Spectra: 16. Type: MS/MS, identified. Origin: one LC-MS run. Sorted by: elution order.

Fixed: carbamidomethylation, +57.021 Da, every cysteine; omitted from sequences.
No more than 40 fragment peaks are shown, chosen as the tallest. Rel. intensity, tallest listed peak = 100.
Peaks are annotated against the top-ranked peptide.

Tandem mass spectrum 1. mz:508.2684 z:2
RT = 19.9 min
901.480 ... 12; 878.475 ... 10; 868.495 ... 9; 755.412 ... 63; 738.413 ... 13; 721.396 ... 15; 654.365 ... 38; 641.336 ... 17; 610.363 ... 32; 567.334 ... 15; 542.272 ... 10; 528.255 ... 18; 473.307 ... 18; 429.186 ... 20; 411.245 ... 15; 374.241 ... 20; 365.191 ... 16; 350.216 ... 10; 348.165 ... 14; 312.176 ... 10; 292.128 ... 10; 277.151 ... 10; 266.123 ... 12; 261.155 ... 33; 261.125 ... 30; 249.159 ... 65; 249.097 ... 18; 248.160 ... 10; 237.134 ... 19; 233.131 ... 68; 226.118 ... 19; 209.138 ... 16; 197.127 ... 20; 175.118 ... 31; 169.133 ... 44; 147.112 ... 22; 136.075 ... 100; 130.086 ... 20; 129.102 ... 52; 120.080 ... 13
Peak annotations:
  175.118 y1
  197.127 b2-CH4SO
  233.131 a2
  261.125 b2
  312.176 y2
  411.245 y3
  567.334 y5
  654.365 y6
  755.412 y7
  868.495 y8
Candidate: M[Oxidation]LTSGVVHR
Match probability: 99%

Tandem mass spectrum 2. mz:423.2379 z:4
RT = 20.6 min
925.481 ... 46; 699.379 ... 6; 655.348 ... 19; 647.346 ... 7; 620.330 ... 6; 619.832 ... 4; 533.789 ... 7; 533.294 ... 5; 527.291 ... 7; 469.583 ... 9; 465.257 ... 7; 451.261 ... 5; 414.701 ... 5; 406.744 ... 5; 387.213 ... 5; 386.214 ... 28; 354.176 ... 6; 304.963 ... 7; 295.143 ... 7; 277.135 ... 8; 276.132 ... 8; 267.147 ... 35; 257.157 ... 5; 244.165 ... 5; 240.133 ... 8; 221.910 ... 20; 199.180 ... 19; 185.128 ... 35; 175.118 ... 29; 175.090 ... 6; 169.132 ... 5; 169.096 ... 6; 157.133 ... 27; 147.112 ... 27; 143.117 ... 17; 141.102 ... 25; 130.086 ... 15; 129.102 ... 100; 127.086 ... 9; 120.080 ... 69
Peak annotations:
  157.133 a2
  175.118 y1
  185.128 b2
  354.176 internal PAGQ
  386.214 y3
  469.583 y13 3+
  527.291 y9 2+
  619.832 y11 2+
  620.330 y11 2+ isotope
  655.348 y12 2+
  925.481 y8
Candidate: LAVPAGQKPENAKPNR
Match probability: 99%

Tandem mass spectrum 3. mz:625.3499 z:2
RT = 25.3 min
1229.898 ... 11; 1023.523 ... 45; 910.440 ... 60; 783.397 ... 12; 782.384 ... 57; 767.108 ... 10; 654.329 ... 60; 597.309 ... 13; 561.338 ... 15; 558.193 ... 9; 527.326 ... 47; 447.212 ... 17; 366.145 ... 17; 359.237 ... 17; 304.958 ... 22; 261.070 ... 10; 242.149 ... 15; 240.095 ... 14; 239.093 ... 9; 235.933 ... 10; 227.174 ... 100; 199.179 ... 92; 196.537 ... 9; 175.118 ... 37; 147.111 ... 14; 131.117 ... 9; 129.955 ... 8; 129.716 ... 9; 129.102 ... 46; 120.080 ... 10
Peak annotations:
  175.118 y1
  199.179 a2
  227.174 b2
  242.149 internal IQ
  447.212 y8-NH3 2+
  597.309 y5
  654.329 y6
  782.384 y7
  910.440 y8
  1023.523 y9
Candidate: LLIQQGPSHTR
Match probability: 99%

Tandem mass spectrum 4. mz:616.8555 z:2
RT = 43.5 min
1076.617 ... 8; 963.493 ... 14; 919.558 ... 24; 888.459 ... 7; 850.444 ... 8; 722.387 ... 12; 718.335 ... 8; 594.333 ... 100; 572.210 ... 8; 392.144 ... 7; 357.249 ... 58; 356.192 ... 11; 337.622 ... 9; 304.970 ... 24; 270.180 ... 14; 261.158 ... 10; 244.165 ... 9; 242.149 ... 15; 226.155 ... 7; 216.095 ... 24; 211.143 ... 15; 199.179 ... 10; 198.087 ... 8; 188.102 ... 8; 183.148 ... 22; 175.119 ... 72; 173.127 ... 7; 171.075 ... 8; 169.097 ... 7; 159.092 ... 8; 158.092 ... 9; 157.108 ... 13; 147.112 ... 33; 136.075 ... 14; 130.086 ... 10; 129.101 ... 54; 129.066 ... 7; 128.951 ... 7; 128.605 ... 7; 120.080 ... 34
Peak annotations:
  129.101 a2
  157.108 y1-H2O
  158.092 y1-NH3
  175.119 y1
  270.180 b3
  594.333 y6
  722.387 y7
  850.444 y8
  1076.617 y10
Candidate: VGLLQQPPAPGR
Match probability: 99%

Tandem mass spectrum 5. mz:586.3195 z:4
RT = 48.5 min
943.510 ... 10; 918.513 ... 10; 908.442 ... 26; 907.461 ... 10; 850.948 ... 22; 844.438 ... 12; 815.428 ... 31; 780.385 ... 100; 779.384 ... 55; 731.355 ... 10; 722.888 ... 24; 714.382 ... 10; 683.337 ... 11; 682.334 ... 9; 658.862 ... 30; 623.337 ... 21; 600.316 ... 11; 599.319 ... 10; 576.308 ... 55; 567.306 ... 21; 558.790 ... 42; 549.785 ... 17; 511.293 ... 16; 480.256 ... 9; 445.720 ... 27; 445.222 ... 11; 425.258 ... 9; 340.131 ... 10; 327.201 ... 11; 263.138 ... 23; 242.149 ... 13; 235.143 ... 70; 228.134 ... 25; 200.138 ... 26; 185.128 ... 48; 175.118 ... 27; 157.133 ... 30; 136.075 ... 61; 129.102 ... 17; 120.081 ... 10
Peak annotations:
  157.133 a2
  175.118 y1
  185.128 b2
  242.149 internal LAG
  425.258 y3
  623.337 y11 2+
  658.862 y12 2+
  714.382 y13-NH3 2+
  722.888 y13 2+
  815.428 y15 2+
  850.948 y16 2+
  918.513 y8
Candidate: LAVSGTLAGQQAGNRPGPLEHLR
Match probability: 90%

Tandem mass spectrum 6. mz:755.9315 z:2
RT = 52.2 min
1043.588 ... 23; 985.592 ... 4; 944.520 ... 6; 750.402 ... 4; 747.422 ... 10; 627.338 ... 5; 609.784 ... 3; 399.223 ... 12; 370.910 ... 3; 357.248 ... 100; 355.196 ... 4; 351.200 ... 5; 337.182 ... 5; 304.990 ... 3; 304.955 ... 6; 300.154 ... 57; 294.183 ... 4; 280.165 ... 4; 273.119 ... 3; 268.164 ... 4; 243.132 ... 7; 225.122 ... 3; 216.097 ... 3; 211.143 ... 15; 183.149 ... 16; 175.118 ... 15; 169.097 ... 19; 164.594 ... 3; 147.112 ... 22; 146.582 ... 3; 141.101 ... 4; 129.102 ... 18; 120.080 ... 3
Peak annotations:
  120.080 immonium F
  129.102 y1-H2O
  141.101 a2
  147.112 y1
  169.097 b2
  268.164 b3
  294.183 y2
  337.182 b4-H2O
  355.196 b4
  747.422 p-NH3 2+
  1043.588 y9
Candidate: PAVSLPPKENALFK
Match probability: 90%

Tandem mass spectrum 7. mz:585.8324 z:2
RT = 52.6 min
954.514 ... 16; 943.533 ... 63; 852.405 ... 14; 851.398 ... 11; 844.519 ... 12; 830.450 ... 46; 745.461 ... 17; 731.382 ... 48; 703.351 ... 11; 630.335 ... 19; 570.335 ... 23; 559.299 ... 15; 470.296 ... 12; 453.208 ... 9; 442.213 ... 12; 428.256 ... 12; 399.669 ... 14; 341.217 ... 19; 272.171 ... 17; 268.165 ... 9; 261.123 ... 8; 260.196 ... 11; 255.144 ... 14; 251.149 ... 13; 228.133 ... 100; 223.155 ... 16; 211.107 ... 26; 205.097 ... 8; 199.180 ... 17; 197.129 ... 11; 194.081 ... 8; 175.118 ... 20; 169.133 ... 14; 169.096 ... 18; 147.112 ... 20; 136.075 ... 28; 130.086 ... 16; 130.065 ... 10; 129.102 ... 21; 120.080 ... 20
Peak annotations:
  169.133 internal VP-CO
  175.118 y1
  197.129 internal VP
  211.107 b2-NH3
  228.133 b2
  255.144 y2-NH3
  272.171 y2
  341.217 b3
  428.256 y4
  559.299 y5
  630.335 y6
  731.382 y7
  830.450 y8
  943.533 y9
Candidate: VQIVTAMGVPR
Match probability: 99%

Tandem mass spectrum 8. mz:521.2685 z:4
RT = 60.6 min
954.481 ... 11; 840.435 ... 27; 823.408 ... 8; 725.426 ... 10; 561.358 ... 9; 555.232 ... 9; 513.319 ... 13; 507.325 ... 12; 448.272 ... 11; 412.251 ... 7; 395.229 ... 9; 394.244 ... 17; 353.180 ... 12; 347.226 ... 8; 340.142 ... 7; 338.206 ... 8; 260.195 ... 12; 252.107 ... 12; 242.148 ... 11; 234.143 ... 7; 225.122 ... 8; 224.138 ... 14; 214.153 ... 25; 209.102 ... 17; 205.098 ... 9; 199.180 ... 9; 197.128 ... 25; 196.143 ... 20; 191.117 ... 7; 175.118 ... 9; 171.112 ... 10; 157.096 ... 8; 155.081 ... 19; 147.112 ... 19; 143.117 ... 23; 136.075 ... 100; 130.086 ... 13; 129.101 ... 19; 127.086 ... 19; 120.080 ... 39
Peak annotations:
  129.101 y1-H2O
  130.086 y1-NH3
  136.075 immonium Y
  143.117 internal IG-CO
  147.112 y1
  171.112 internal IG
  209.102 internal AH
  214.153 a2
  224.138 b2-H2O
  225.122 b2-NH3
  242.148 b2
  252.107 internal HN
  260.195 y2
  338.206 b3-NH3
  340.142 internal MAH
  394.244 b4-H2O
  395.229 b4-NH3
  412.251 b4
  507.325 b5-H2O
  823.408 y7-NH3
  840.435 y7
  954.481 y8
Candidate: QLIGLYTMAHNPNMTHLK
Match probability: 90%

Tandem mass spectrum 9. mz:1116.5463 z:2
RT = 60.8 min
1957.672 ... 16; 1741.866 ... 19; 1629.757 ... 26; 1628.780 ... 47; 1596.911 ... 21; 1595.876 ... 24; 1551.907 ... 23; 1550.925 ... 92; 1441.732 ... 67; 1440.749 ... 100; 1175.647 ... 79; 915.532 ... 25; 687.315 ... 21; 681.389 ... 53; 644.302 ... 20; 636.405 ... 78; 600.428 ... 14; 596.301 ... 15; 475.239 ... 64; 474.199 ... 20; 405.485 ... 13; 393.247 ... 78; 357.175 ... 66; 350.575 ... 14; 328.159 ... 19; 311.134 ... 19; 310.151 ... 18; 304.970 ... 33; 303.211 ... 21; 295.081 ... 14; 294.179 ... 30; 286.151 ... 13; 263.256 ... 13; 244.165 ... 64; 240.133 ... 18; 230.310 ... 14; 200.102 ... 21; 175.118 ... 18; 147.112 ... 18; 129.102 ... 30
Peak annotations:
  175.118 y1
  200.102 b2
  310.151 b3-H2O
  311.134 b3-NH3
  328.159 b3
  474.199 b4-NH3
  475.239 y3
  644.302 b6-NH3
  687.315 y5
  1440.749 y12
  1628.780 y14
  1741.866 y15
Candidate: QAQYLGMPINGPFKPDHYR
Match probability: 90%

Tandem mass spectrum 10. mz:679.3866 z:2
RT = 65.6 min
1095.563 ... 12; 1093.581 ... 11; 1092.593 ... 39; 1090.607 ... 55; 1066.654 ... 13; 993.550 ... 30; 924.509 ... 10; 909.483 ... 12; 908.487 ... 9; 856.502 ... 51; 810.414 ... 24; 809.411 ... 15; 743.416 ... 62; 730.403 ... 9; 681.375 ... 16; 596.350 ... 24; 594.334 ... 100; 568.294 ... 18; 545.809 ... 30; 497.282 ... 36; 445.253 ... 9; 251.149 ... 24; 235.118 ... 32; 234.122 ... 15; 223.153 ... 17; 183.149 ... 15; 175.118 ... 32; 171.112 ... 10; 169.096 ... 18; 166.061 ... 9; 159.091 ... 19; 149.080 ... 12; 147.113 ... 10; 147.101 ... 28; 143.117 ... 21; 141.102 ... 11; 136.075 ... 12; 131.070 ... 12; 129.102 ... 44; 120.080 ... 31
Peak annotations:
  120.080 immonium F
  143.117 a2
  171.112 b2
  175.118 y1
  223.153 internal HL-CO
  235.118 internal PH
  251.149 internal HL
  445.253 internal LPPH
  497.282 y9 2+
  545.809 y10 2+
  594.334 y11 2+
  596.350 y6
  743.416 y7
  856.502 y8
  993.550 y9
  1090.607 y10
Candidate: GLPPHLFGPLGPR
Match probability: 99%

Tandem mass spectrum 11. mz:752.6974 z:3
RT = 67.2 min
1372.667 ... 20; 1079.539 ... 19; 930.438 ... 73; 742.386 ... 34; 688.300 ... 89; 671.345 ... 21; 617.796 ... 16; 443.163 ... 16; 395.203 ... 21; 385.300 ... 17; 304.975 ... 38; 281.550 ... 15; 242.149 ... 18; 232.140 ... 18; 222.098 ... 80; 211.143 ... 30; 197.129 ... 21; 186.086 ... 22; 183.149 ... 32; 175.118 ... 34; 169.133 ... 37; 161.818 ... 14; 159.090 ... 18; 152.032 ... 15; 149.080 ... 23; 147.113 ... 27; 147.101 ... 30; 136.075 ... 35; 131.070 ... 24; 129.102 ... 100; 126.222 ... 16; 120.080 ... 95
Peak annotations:
  136.075 immonium Y
  175.118 y1
  232.140 y2
  395.203 y3
  671.345 y5
  688.300 b7
  742.386 y6
  930.438 y8
  1372.667 y13
Candidate: KAADMGNPVGQSGLGMAYLYGR
Match probability: 90%

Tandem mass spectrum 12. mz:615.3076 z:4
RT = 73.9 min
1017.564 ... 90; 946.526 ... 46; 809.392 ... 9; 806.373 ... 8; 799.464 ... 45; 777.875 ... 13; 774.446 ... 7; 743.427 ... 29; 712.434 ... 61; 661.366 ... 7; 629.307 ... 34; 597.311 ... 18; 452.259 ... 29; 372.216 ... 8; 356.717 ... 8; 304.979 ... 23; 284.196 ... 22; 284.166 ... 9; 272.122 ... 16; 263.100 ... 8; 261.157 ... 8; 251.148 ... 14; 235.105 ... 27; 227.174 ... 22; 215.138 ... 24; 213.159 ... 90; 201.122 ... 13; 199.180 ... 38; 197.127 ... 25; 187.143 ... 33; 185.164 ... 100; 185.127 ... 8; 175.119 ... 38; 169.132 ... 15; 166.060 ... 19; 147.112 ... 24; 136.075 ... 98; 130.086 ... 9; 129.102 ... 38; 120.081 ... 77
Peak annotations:
  120.081 immonium F
  129.102 y1-H2O
  130.086 y1-NH3
  136.075 immonium Y
  147.112 y1
  187.143 a2
  197.127 b2-H2O
  215.138 b2
  452.259 y4
  597.311 y11-CH4SO 2+
  629.307 y11 2+
  809.392 y14-NH3 2+
Candidate: LTDFLSFYTLPSTVM[Oxidation]HHPAHK
Match probability: 90%
Probably mixed in: VLAFSPVIIDR (2+), giving y1 175.119, b2 213.159, b3 284.196, y6 712.434, y7 799.464, y8 946.526, y9 1017.564

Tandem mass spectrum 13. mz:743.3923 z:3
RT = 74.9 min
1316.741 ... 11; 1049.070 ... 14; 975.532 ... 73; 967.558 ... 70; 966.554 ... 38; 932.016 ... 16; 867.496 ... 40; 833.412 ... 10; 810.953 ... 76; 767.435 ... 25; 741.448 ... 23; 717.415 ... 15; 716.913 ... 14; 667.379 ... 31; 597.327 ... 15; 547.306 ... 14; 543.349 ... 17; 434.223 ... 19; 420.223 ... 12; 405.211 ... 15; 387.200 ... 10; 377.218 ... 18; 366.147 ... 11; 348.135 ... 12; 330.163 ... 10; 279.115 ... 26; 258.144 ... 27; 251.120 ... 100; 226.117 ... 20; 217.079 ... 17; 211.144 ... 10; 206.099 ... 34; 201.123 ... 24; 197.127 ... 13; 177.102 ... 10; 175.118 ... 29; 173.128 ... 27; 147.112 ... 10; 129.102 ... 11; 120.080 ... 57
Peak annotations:
  120.080 immonium F
  175.118 y1
  217.079 internal SE
  251.120 a2
  279.115 b2
  330.163 internal SEL
  348.135 b3-H2O
  366.147 b3
  667.379 y12 2+
  716.913 y13 2+
  717.415 y13 2+ isotope
  767.435 y14 2+
  810.953 y15 2+
  867.496 y16 2+
  932.016 y17 2+
  975.532 y18 2+
  1049.070 y19 2+
Candidate: MFSELSTVGSTGIRPTYILR
Match probability: 90%
Probably mixed in: SLGFLPQPTPLSVK (2+), giving y1 147.112, b2 201.123, b3 258.144, b4 405.211, y5 543.349, y7 741.448, y9 966.554

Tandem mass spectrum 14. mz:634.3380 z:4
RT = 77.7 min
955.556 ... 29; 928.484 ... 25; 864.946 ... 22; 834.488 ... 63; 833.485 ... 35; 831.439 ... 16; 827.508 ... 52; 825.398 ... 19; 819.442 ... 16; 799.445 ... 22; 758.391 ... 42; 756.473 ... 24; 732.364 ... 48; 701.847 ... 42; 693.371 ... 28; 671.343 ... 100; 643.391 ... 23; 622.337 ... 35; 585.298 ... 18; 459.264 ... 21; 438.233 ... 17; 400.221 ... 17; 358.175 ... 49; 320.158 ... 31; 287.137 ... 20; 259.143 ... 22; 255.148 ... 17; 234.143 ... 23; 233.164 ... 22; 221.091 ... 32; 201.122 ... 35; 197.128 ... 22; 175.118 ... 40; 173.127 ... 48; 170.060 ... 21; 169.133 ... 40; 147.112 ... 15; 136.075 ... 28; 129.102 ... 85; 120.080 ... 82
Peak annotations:
  129.102 y1-H2O
  136.075 immonium Y
  147.112 y1
  234.143 y2
  320.158 b9 3+
  622.337 y6
  693.371 y7
  701.847 b13 2+
  758.391 b14 2+
  864.946 b16 2+
Candidate: KGVTEDDGRPIYALVNLATTSVSK
Match probability: 90%

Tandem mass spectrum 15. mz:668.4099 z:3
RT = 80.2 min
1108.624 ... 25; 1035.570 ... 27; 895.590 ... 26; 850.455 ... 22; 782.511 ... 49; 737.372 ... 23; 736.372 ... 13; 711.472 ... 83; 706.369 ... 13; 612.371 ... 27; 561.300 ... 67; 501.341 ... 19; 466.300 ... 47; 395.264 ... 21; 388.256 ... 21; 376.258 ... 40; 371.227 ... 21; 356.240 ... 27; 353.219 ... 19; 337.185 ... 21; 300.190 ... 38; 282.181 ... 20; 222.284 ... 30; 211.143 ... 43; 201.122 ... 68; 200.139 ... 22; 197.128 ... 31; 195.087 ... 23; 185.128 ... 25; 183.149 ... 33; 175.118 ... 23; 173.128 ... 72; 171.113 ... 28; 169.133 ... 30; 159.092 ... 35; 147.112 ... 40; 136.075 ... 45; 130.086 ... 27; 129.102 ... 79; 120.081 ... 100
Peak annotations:
  129.102 y1-H2O
  130.086 y1-NH3
  147.112 y1
  200.139 b2
  282.181 internal IAP
  300.190 y3-NH3
  353.219 internal AIAP
  356.240 y7 2+
  371.227 y4-NH3
  388.256 y4
  395.264 internal IAPI
  466.300 internal PIIAA
  501.341 y5
  612.371 b6
  711.472 y7
  782.511 y8
  895.590 y9
  1108.624 b12
Candidate: AKELGLPVGTAAIAPIIAAVK
Match probability: 90%

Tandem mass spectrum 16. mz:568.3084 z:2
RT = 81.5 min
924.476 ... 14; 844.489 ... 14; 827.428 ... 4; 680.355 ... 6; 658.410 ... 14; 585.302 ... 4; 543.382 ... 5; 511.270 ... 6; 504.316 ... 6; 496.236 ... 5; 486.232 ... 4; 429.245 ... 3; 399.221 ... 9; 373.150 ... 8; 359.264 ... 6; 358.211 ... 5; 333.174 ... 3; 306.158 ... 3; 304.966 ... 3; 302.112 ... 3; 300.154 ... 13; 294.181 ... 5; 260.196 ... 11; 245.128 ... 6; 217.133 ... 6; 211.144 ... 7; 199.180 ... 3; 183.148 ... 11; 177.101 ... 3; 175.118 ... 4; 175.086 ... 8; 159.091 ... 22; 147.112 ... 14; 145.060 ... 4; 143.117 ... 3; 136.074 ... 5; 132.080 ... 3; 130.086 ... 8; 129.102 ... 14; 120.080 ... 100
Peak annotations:
  120.080 immonium F
  129.102 y1-H2O
  130.086 y1-NH3
  145.060 b2
  147.112 y1
  159.091 immonium W
  260.196 y2
  300.154 internal DAL
  302.112 internal WD
  359.264 y3
  373.150 internal WDA
  399.221 internal DALV
  486.232 internal WDAL
  543.382 y5
  658.410 y6
  844.489 y7
Candidate: SGFWDALVLK
Match probability: 99%

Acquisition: Derived from Mus musculus. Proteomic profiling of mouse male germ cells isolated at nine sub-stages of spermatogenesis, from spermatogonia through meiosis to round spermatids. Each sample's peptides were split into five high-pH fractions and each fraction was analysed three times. The sample: material: male germ cells; fraction: fraction 5. Protein digestion was performed with trypsin. Instrument: Q Exactive HF (fragmentation by HCD).